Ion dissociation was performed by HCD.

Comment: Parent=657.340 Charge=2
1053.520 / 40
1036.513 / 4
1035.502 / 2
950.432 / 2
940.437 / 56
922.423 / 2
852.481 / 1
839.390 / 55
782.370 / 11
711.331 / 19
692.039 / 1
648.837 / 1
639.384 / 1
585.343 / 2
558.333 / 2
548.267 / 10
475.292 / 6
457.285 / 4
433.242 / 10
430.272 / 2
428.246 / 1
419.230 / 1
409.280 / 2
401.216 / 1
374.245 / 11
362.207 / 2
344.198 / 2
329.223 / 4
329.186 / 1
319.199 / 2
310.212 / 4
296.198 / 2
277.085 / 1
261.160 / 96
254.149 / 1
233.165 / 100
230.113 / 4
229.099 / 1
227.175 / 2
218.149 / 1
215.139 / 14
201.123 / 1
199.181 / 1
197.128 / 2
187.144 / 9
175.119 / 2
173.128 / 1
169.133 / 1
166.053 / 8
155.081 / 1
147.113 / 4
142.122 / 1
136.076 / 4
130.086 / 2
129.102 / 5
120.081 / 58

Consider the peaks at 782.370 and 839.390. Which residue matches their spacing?
The residue mass of glycine (G) is 57.021, which matches the gap of 57.020.

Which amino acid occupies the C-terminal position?
The residue is lysine (K).

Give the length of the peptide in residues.
12 amino acid residues.

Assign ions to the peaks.
ion	m/z
y1 +K	147.113
y2 +A	218.149
y3 +T	319.199
y4 +N	433.242
y5 +D	548.267
y6 +Y	711.331
y7 +A	782.370
y8 +G	839.390
y9 +T	940.437
y10 +L	1053.520
b2 +FL	261.160
b3 +L	374.245
b4 +T	475.292
y1-H2O	129.102
y1-NH3	130.086
y2-NH3	201.123
y9-H2O	922.423
y10-H2O	1035.502
b4-H2O	457.285
b6-H2O	585.343
a2	233.165
LT-CO internal	187.144
LT-H2O internal	197.128
LL-CO internal	199.181
LT internal	215.139
LL internal	227.175
TGA internal	230.113
immonium F	120.081
immonium Y	136.076

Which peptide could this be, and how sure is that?
FLLTGAYDNTAK, confident, 99%

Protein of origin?
U4/U6 small nuclear ribonucleoprotein Prp4 (PRPF4, O43172), residues 464 to 475.

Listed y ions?
y1, y2, y3, y4, y5, y6, y7, y8, y9 and y10.